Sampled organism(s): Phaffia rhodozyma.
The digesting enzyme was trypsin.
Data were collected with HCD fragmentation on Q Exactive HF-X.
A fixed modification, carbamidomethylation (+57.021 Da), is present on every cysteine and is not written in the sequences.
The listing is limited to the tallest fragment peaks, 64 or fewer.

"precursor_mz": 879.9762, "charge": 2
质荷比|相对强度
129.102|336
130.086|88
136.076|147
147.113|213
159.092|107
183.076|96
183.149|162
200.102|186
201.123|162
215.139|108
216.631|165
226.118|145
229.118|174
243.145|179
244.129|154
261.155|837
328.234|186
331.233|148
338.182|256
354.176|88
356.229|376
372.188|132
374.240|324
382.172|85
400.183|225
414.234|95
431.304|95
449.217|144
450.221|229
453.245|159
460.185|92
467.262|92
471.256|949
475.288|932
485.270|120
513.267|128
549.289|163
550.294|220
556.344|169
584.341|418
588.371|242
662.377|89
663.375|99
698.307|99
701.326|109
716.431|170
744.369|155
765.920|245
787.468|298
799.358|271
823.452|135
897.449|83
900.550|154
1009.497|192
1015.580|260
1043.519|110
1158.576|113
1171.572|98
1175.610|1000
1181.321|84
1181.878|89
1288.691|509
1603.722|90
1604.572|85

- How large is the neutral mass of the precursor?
  Multiplying (m/z − 1.00728) by 2 gives a neutral mass of 1757.938 Da.

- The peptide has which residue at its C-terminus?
  K = lysine.

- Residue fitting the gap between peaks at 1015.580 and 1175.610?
  Delta = 160.030; match: cysteine (C) with carbamidomethylation (residue mass 160.031).

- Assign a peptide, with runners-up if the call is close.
  1. VEK(+114.04)ICDLAQITINK, probability 0.99

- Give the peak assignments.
  129.102: y1-H2O+, 130.086: y1-NH3+, 147.113: y1+, 200.102: int AQ, 201.123: a2+, 215.139: int IT, 229.118: b2+, 243.145: y2-H2O+, 244.129: y2-NH3+, 261.155: y2+, 354.176: int EK(+114.04)-H2O, 356.229: y3-H2O+, 372.188: int EK(+114.04), 374.240: y3+, 414.234: int AQIT, 453.245: b3-H2O+, 460.185: int CDLA, 467.262: int EK(+114.04)I-H2O, 471.256: b3+, 475.288: y4+, 485.270: int EK(+114.04)I, 556.344: a4+, 584.341: b4+, 588.371: y5+, 716.431: y6+, 744.369: b5+, 765.920: y12++, 787.468: y7+, 900.550: y8+, 1015.580: y9+, 1043.519: b8+, 1158.576: y10-NH3+, 1171.572: b9+, 1175.610: y10+, 1288.691: y11+